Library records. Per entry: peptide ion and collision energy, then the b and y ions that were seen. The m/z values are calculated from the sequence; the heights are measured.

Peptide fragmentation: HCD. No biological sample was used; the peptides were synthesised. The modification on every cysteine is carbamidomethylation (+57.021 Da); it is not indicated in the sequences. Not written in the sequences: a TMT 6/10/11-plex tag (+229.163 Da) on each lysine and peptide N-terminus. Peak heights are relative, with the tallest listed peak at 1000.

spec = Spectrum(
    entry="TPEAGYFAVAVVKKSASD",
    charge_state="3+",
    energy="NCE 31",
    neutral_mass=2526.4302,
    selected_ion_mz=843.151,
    msms=[(331.218, 890, "b1"), (547.335, 70, "y6++"), (557.313, 120, "b3"), (596.869, 140, "y7++"), (628.350, 50, "b4"), (646.403, 180, "y8++"), (681.922, 180, "y9++"), (685.372, 90, "b5"), (731.456, 130, "y10++"), (736.404, 180, "y5"), (766.974, 80, "y11++"), (840.508, 110, "y12++"), (848.435, 190, "b6"), (896.524, 120, "b13++"), (922.040, 50, "y13++"), (950.551, 100, "y14++"), (986.069, 160, "y15++"), (995.504, 50, "b7"), (1066.541, 130, "b8"), (1093.662, 150, "y6"), (1099.117, 1000, "y17++"), (1165.609, 60, "b9"), (1192.730, 120, "y7"), (1236.646, 30, "b10"), (1291.799, 70, "y8"), (1362.836, 110, "y9"), (1461.904, 50, "y10"), (1532.941, 40, "y11")]
)

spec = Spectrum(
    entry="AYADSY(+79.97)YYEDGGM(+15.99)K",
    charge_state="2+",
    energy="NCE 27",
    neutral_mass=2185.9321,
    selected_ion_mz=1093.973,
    msms=[(301.207, 350, "b1"), (376.276, 240, "y1"), (464.271, 290, "b2"), (523.311, 60, "y2"), (535.308, 240, "b3"), (580.333, 70, "y3"), (637.354, 990, "y4"), (650.335, 1000, "b4"), (737.367, 90, "b5"), (752.381, 200, "y5"), (881.424, 110, "y6"), (980.396, 60, "b6"), (1044.487, 180, "y7"), (1143.460, 100, "b7"), (1207.550, 70, "y8"), (1306.523, 90, "b8"), (1435.566, 110, "b9"), (1450.580, 40, "y9"), (1537.612, 370, "y10"), (1550.593, 540, "b10"), (1652.639, 60, "y11"), (1723.676, 80, "y12"), (1886.739, 50, "y13")]
)

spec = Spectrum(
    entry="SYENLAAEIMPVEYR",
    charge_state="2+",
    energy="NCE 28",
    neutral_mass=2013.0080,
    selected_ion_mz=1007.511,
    msms=[(175.119, 280, "y1"), (317.202, 320, "b1"), (338.182, 1000, "y2"), (467.225, 80, "y3"), (480.266, 210, "b2"), (554.280, 70, "y9++"), (609.308, 470, "b3"), (646.339, 240, "y11++"), (663.346, 670, "y5"), (723.351, 350, "b4"), (794.387, 360, "y6"), (836.435, 540, "b5"), (907.472, 910, "y7"), (978.509, 410, "b7"), (1036.513, 220, "y8"), (1107.552, 900, "y9"), (1178.587, 440, "y10"), (1220.636, 510, "b9"), (1291.672, 130, "y11"), (1351.677, 510, "b10"), (1405.714, 310, "y12"), (1534.757, 150, "y13"), (1547.798, 60, "b12"), (1676.840, 130, "b13"), (1697.820, 90, "y14")]
)

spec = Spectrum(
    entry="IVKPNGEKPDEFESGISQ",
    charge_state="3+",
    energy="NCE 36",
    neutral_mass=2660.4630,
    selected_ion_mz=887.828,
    msms=[(147.076, 560, "y1"), (234.108, 1000, "y2"), (347.193, 20, "y3"), (400.294, 40, "b3++"), (404.214, 10, "y4"), (777.503, 580, "b8++"), (799.581, 130, "b3"), (883.543, 390, "b10++"), (948.064, 240, "b11++"), (1021.598, 70, "b12++"), (1086.119, 60, "b13++"), (1129.635, 30, "b14++"), (1158.146, 50, "b15++"), (1553.998, 30, "b8")]
)

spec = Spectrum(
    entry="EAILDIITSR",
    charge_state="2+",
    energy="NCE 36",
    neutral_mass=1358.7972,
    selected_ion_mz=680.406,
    msms=[(175.119, 240, "y1"), (262.151, 50, "y2"), (359.213, 300, "b1"), (363.199, 60, "y3"), (430.250, 260, "b2"), (476.283, 60, "y4"), (543.334, 290, "b3"), (589.367, 910, "y5"), (656.418, 130, "b4"), (704.394, 90, "y6"), (771.445, 1000, "b5"), (817.478, 130, "y7"), (884.529, 300, "b6"), (930.562, 90, "y8"), (997.613, 110, "b7"), (1001.599, 210, "y9"), (1098.661, 30, "b8"), (1185.693, 40, "b9")]
)

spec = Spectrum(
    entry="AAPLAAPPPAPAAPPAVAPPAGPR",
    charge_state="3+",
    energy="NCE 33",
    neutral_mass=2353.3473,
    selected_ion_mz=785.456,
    msms=[(297.672, 10, "y6++"), (301.207, 40, "b1"), (372.244, 160, "b2"), (466.769, 80, "y10++"), (515.296, 650, "y11++"), (582.381, 90, "b4"), (594.336, 150, "y6"), (634.859, 30, "y14++"), (653.418, 380, "b5"), (665.373, 90, "y7"), (724.456, 1000, "b6"), (764.441, 50, "y8"), (767.430, 190, "y17++"), (815.957, 160, "y18++"), (821.508, 50, "b7"), (835.478, 50, "y9"), (932.531, 180, "y10"), (1029.584, 460, "y11"), (1086.651, 60, "b10"), (1100.621, 40, "y12"), (1171.658, 20, "y13"), (1268.711, 140, "y14"), (1325.778, 40, "b13"), (1339.748, 10, "y15"), (1436.801, 70, "y16"), (1533.854, 30, "y17")]
)

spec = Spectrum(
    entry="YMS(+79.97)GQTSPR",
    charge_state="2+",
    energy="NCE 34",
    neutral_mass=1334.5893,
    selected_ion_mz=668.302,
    msms=[(175.119, 480, "y1"), (272.172, 900, "y2"), (359.204, 430, "y3"), (393.234, 810, "b1"), (460.251, 340, "y4"), (524.274, 420, "b2"), (588.310, 410, "y5"), (645.331, 1000, "y6"), (812.330, 60, "y7"), (876.352, 110, "b5")]
)

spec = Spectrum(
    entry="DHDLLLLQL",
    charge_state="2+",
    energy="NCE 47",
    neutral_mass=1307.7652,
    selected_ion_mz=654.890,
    msms=[(132.102, 55, "y1"), (260.160, 22, "y2"), (345.197, 176, "b1"), (355.687, 286, "b4++"), (412.229, 22, "b5++"), (482.256, 121, "b2"), (597.283, 1000, "b3"), (710.367, 319, "b4"), (823.451, 121, "b5"), (936.535, 11, "b6")]
)

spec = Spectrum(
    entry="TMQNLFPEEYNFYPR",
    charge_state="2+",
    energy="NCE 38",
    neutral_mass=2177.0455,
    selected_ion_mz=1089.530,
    msms=[(175.119, 170, "y1"), (272.172, 310, "y2"), (331.218, 790, "b1"), (435.235, 220, "y3"), (462.258, 460, "b2"), (582.303, 150, "y4"), (590.317, 580, "b3"), (696.346, 100, "y5"), (704.360, 1000, "b4"), (817.444, 930, "b5"), (859.410, 440, "y6"), (964.512, 780, "b6"), (988.452, 270, "y7"), (1214.548, 690, "y9"), (1319.650, 120, "b9"), (1361.616, 300, "y10"), (1474.700, 120, "y11")]
)

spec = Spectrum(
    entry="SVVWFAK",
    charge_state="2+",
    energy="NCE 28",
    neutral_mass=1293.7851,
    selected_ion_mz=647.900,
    msms=[(317.202, 410, "b1"), (376.276, 430, "y1"), (416.271, 740, "b2"), (447.313, 440, "y2"), (515.339, 1000, "b3"), (594.381, 640, "y3"), (701.418, 400, "b4"), (780.461, 720, "y4"), (848.487, 180, "b5"), (879.529, 390, "y5"), (919.524, 140, "b6"), (978.597, 150, "y6")]
)

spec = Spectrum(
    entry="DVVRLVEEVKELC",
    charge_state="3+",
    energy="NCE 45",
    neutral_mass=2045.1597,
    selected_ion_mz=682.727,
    msms=[(179.048, 1000, "y1"), (292.133, 150, "y2"), (345.197, 940, "b1"), (350.221, 660, "b4++"), (406.763, 70, "b5++"), (444.266, 920, "b2"), (456.297, 70, "b6++"), (520.819, 220, "b7++"), (543.334, 410, "b3"), (585.340, 480, "b8++"), (634.874, 140, "b9++"), (699.435, 110, "b4"), (778.433, 160, "y4"), (801.958, 20, "y11++"), (812.519, 30, "b5"), (813.503, 30, "b10++"), (851.492, 90, "y12++"), (877.501, 90, "y5"), (878.024, 10, "b11++"), (911.588, 30, "b6"), (1006.544, 60, "y6"), (1040.630, 80, "b7"), (1135.587, 60, "y7"), (1169.673, 170, "b8"), (1234.655, 30, "y8"), (1268.741, 60, "b9"), (1347.739, 20, "y9")]
)